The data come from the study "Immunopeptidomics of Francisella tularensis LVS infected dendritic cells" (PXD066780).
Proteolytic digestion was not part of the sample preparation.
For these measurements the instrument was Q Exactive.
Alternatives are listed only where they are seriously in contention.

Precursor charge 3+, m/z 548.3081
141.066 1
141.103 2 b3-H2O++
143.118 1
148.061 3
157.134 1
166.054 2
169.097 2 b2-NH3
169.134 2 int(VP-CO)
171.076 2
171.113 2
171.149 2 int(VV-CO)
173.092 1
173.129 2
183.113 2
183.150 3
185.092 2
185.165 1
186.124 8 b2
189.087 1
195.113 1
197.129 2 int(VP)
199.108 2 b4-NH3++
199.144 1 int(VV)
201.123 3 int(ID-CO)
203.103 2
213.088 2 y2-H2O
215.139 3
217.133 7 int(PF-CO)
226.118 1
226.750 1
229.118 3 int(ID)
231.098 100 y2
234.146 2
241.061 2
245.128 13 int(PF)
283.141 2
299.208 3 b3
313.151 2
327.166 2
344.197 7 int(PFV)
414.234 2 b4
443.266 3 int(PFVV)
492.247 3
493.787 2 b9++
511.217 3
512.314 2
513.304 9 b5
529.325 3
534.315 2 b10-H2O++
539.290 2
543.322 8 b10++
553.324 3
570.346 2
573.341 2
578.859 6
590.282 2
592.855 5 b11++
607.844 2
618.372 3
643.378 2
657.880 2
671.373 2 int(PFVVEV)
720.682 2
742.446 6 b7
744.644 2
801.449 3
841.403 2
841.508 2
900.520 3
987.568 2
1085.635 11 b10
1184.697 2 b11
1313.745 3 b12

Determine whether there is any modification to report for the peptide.
No, none to report.

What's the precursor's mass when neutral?
The m/z less the proton mass (1.00728), all multiplied by 3, is 1641.902 Da.

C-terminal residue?
Aspartate [D].

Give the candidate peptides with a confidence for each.
1) GKIDVKTPFVVEVPD 0.99

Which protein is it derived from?
Peptidyl-prolyl cis-trans isomerase C (Ppic, P30412, Mus musculus), residues 197 to 211.